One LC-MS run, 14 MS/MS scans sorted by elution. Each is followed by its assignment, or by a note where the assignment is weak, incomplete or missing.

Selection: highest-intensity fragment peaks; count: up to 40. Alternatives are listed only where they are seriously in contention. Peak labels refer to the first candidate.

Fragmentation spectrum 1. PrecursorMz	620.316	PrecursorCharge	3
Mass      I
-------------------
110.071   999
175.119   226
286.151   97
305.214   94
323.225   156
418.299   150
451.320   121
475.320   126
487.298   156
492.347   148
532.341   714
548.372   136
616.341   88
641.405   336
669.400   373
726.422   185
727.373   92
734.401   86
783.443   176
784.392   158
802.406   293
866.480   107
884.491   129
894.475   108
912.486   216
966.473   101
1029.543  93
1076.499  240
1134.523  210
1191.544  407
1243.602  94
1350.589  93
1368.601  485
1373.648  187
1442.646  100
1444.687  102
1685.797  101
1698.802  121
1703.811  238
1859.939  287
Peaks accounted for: 175.12 -> y1 | 487.30 -> y4 | 616.34 -> y5 | 727.37 -> y6 | 784.39 -> y7 | 1076.50 -> y9 | 418.30 -> b1 | 475.32 -> b2 | 532.34 -> b3 | 669.40 -> b4 | 726.42 -> b5 | 783.44 -> b6 | 912.49 -> b7 | 1243.60 -> b10 | 286.15 -> y2-NH3 | 894.48 -> b7-H2O | 641.41 -> a4 | 884.49 -> a7 | 110.07 -> imm H | 305.21 -> intact tag
First choice: [TMTpro]-IGGHGGEYGE[Dehydrated]EALQR
Conf.: leaning
Competing matches: [TMTpro]-IGGHGGE[Dehydrated]YGEEALQR [doubtful]

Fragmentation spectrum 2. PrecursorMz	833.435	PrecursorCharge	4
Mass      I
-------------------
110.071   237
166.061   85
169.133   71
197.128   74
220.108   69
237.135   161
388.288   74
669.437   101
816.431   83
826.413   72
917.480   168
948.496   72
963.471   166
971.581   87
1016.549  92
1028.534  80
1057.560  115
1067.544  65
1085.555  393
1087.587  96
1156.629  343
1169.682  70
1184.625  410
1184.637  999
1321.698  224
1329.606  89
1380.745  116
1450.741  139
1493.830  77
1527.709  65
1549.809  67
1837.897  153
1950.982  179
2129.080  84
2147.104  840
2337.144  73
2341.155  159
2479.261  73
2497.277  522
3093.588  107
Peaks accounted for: 816.43 -> y7 | 917.48 -> y8 | 1016.55 -> y9 | 1087.59 -> y10 | 1184.64 -> y11 | 1321.70 -> y12 | 1450.74 -> y13 | 1549.81 -> y14 | 1837.90 -> y16 | 1950.98 -> y17 | 237.14 -> b2 | 669.44 -> b3 | 1028.53 -> b6 | 1085.56 -> b7 | 1184.63 -> b8 | 1380.75 -> b10 | 1493.83 -> b11 | 2147.10 -> b16 | 1067.54 -> b7-H2O | 2129.08 -> b16-H2O | 2497.28 -> b20-H2O | 1057.56 -> a7 | 1156.63 -> a8 | 169.13 -> internal VP-CO | 197.13 -> internal VP | 110.07 -> imm H
First choice: VHK[TMTpro]EDDGVPVIC[Carbamidomethyl]QVEHPAVTGNLQTQR
Conf.: confident
From protein: Cell adhesion molecule 1 (Cadm1, Q6AYP5)
Stretches of unproven order: V1-H2, E4-D6, P9-V10, C12-Q13, G21-R27

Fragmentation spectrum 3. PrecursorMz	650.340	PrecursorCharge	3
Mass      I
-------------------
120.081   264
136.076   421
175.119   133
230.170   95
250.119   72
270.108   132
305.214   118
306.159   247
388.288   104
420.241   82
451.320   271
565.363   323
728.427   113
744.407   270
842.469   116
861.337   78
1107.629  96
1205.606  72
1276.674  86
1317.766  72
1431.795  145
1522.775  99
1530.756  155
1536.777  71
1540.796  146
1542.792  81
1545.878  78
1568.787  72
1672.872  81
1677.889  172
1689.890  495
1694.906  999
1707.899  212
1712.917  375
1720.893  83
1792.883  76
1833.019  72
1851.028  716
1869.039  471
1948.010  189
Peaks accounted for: 175.12 -> y1 | 306.16 -> y2 | 744.41 -> y6 | 420.24 -> b1 | 1205.61 -> b5 | 1431.80 -> y10-H3PO4 | 1107.63 -> b5-H3PO4 | 1317.77 -> b7-H3PO4 | 1545.88 -> b9-H3PO4 | 305.21 -> intact tag
First choice: [TMTpro]-DGS[Phospho]K[TMTpro]EPIVEMR
Conf.: fairly confident
From protein: Neural cell adhesion molecule 2 (Ncam2, Q6RKB3)
Stretches of unproven order: G2-E5, P6-E9

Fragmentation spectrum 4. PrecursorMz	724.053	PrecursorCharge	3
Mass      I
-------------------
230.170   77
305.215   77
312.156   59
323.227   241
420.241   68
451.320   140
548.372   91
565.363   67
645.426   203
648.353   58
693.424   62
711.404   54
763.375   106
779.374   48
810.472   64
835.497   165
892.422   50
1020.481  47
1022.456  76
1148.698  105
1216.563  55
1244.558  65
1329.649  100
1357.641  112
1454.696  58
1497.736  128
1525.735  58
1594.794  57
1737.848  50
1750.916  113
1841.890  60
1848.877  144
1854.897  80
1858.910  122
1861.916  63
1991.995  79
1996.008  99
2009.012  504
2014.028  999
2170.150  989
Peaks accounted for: nothing assigned
First choice: unassigned

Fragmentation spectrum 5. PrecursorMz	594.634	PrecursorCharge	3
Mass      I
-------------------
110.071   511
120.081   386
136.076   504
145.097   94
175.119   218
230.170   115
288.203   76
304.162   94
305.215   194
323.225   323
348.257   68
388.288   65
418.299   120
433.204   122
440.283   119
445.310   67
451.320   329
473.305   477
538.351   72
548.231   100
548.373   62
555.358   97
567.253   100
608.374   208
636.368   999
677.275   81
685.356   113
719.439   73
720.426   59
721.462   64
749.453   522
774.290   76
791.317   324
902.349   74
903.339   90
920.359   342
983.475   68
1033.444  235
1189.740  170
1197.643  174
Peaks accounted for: 175.12 -> y1 | 304.16 -> y2 | 433.20 -> y3 | 548.23 -> y4 | 677.28 -> y5 | 791.32 -> y6 | 920.36 -> y7 | 1033.44 -> y8 | 473.31 -> b2 | 636.37 -> b3 | 749.45 -> b4 | 774.29 -> y6-NH3 | 902.35 -> y7-H2O | 903.34 -> y7-NH3 | 445.31 -> a2 | 608.37 -> a3 | 721.46 -> a4 | 136.08 -> imm Y | 305.22 -> intact tag
First choice: [TMTpro]-PAYLLENEDEER
Conf.: confident
Stretches of unproven order: P1-A2

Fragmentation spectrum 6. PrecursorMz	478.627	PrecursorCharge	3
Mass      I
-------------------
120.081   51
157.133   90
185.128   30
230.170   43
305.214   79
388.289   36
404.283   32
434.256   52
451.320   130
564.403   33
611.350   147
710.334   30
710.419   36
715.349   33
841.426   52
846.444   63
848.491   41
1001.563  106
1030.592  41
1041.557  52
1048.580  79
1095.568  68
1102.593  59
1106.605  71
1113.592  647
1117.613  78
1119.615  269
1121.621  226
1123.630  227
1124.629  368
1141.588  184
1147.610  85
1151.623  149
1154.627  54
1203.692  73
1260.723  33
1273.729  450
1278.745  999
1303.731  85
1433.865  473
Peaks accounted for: 451.32 -> y1 | 564.40 -> y2 | 1030.59 -> y6 | 404.28 -> b1 | 1433.87 -> parent | 305.21 -> intact tag
First choice: [TMTpro]-VMLAELK[TMTpro] + a sodium ion in place of a proton (+21.982 Da) (site open)
Conf.: doubtful

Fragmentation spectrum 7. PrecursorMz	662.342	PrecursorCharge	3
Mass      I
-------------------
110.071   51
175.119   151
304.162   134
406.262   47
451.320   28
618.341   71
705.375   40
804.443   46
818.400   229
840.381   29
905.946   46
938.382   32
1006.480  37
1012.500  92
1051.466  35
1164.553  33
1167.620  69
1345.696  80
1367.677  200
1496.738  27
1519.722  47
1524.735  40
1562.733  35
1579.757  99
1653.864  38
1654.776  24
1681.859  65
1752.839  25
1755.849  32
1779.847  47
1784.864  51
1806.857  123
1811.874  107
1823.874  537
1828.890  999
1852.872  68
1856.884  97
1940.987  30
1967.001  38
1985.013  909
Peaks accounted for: 175.12 -> y1 | 304.16 -> y2 | 818.40 -> y7 | 1367.68 -> y12 | 1579.76 -> y14 | 406.26 -> b1 | 618.34 -> b3 | 705.38 -> b4 | 804.44 -> b5 | 1167.62 -> b8 | 1681.86 -> b13 | 938.38 -> y8-NH3 | 1051.47 -> y9-NH3 | 1164.55 -> y10-NH3 | 1562.73 -> y14-NH3 | 1653.86 -> a13 | 1985.01 -> parent
First choice: [TMTpro]-TPDSVIIDSLGQEER + a sodium ion in place of a proton (+21.982 Da) (site open)
Conf.: fairly confident
From protein: Phospholipid-transporting ATPase (Atp8a1, A6JDA0)

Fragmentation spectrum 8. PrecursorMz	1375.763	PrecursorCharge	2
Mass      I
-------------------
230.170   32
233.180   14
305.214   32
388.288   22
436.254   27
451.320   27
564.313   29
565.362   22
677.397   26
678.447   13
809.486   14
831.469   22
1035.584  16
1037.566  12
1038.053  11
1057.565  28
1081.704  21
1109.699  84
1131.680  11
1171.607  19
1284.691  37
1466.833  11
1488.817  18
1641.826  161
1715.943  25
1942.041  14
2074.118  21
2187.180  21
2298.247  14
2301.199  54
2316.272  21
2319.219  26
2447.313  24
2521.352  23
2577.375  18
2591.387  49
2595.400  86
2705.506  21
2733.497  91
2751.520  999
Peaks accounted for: 451.32 -> y1 | 565.36 -> y2 | 678.45 -> y3 | 809.49 -> y4 | 1057.57 -> y6 | 1171.61 -> y7 | 1284.69 -> y8 | 1641.83 -> y11 | 2074.12 -> y12 | 1037.57 -> y12^2 | 436.25 -> b1 | 564.31 -> b2 | 677.40 -> b3 | 1109.70 -> b4 | 1466.83 -> b7 | 1942.04 -> b11 | 2298.25 -> y14-NH3 | 1081.70 -> a4 | 305.21 -> intact tag
First choice: [TMTpro]-MQLK[TMTpro]PMEINPEMLNK[TMTpro] with a sodium ion in place of a proton (+21.982 Da); the site is not settled
Conf.: fairly confident
From protein: Ubiquitin carboxyl-terminal hydrolase isozyme L1 (Uchl1, Q00981)

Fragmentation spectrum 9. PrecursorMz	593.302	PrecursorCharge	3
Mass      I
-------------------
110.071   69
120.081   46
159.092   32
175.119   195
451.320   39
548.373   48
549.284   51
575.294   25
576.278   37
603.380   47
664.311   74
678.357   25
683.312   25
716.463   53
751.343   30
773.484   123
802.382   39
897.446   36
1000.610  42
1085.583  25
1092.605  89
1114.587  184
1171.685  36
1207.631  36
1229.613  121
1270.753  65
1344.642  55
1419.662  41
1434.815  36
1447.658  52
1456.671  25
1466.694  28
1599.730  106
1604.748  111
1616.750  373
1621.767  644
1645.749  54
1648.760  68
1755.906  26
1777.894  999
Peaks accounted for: 175.12 -> y1 | 678.36 -> y6 | 1092.61 -> y10 | 1229.61 -> y11 | 1344.64 -> y12 | 549.28 -> b2 | 664.31 -> y12-NH3^2 | 1777.89 -> parent | 120.08 -> imm F
First choice: [TMTpro]-EDDSLTIFGVAER plus a sodium ion in place of a proton (+21.982 Da), site not determined
Conf.: tentative

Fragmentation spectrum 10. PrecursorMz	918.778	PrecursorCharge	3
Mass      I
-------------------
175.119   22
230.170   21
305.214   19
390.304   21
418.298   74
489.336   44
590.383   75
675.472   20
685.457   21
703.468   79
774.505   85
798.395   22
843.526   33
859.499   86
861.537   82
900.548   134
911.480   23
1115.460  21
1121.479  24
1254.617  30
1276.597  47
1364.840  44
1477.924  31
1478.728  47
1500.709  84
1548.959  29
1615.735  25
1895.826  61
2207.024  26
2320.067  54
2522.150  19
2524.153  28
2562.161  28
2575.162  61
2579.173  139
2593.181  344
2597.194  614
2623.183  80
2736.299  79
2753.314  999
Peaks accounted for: 175.12 -> y1 | 859.50 -> y8 | 1478.73 -> y14 | 1615.74 -> y15 | 2207.02 -> y20 | 798.40 -> b4 | 911.48 -> b5 | 1276.60 -> b8 | 1895.83 -> b14 | 305.21 -> intact tag
First choice: [TMTpro]-ENSYIVEDIC[Carbamidomethyl]SGSDLTVINSGR + a sodium ion in place of a proton (+21.982 Da) (site open)
Conf.: tentative

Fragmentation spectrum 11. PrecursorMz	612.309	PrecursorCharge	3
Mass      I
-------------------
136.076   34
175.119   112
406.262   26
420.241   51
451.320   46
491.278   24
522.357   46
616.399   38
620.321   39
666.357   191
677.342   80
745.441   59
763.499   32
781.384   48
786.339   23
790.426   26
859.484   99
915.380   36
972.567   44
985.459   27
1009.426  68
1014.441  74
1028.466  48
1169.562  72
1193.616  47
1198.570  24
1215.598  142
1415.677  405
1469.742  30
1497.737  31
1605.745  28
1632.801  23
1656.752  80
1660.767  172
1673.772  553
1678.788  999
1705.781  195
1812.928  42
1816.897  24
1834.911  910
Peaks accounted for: 175.12 -> y1 | 666.36 -> y5 | 781.38 -> y6 | 1215.60 -> y10 | 1415.68 -> y12 | 420.24 -> b1 | 491.28 -> b2 | 620.32 -> b3 | 677.34 -> b4 | 790.43 -> b5 | 1169.56 -> b8 | 1497.74 -> b11 | 915.38 -> y7-NH3 | 1028.47 -> y8-NH3 | 1198.57 -> y10-NH3 | 1469.74 -> a11 | 1834.91 -> parent | 136.08 -> imm Y
First choice: [TMTpro]-DAEGILEDLQSYR, carrying a sodium ion in place of a proton (+21.982 Da) at an undetermined site
Conf.: fairly confident
From protein: Fam49b protein (Cyrib, B2GUZ9)

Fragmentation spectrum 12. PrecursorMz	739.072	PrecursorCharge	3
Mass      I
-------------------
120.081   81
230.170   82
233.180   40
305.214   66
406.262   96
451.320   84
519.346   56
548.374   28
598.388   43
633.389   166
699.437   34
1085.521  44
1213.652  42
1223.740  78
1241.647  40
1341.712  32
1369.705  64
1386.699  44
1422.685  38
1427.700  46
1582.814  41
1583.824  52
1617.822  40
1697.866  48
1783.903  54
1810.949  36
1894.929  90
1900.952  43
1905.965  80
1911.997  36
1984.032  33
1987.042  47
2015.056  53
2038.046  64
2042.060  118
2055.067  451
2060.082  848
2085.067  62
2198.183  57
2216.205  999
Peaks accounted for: 451.32 -> y1 | 598.39 -> y2 | 699.44 -> y3 | 1386.70 -> y8 | 1582.81 -> y10 | 406.26 -> b1 | 519.35 -> b2 | 633.39 -> b3 | 1241.65 -> b8 | 1369.71 -> b9 | 1617.82 -> b11 | 1213.65 -> a8 | 1341.71 -> a9 | 120.08 -> imm F | 305.21 -> intact tag | 1583.82 -> y10 13C
First choice: [TMTpro]-TLNPVFNEQFTFK[TMTpro] with a sodium ion in place of a proton (+21.982 Da); the site is not settled
Conf.: fairly confident
From protein: Synaptotagmin-1 (Syt1, P21707)

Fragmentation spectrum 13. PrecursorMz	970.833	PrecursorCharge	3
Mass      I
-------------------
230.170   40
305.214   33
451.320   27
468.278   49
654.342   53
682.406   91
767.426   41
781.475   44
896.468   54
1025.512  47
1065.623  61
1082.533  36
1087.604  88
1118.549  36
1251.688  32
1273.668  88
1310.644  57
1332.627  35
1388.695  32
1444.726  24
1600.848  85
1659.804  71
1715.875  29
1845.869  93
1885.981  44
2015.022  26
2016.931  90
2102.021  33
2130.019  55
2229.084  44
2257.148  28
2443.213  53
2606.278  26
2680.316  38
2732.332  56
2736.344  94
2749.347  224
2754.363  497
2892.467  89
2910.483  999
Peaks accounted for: 451.32 -> y1 | 682.41 -> y4 | 781.48 -> y5 | 1065.62 -> y8 | 1251.69 -> y10 | 1388.70 -> y11 | 1600.85 -> y13 | 1715.88 -> y14 | 1885.98 -> y16 | 2015.02 -> y17 | 2257.15 -> y19 | 2443.21 -> y21 | 468.28 -> b1 | 654.34 -> b3 | 767.43 -> b4 | 896.47 -> b5 | 1025.51 -> b6 | 1082.53 -> b7 | 1310.64 -> b9 | 1659.80 -> b12 | 1845.87 -> b14 | 2016.93 -> b16 | 2130.02 -> b17 | 2229.08 -> b18 | 2102.02 -> a17 | 2910.48 -> parent | 305.21 -> intact tag
First choice: [TMTpro]-YGELEEGIDVLDADGNLVGSSK[TMTpro] and a sodium ion in place of a proton (+21.982 Da), position not fixed by the fragments
Conf.: fairly confident
From protein: Sideroflexin-5 (Sfxn5, Q8CFD0)

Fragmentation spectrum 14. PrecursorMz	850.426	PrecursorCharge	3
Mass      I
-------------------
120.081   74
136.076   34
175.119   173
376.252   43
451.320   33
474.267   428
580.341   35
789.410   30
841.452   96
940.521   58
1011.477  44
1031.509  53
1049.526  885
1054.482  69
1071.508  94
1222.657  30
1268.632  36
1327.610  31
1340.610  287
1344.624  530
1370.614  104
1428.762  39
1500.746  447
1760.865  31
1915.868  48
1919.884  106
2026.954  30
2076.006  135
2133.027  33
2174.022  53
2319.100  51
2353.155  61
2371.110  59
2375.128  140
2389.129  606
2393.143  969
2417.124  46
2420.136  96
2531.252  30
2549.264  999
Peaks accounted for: nothing assigned
First choice: unknown

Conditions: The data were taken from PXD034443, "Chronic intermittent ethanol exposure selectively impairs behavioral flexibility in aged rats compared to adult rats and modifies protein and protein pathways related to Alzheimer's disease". Sample origin: Rattus norvegicus. The sample: material: hippocampus; time: young adult (8 weeks old at start); tmt mix: ethanol gavage and water gavage rats; fraction: 14. Protease: trypsin. MS instrument: Q Exactive HF.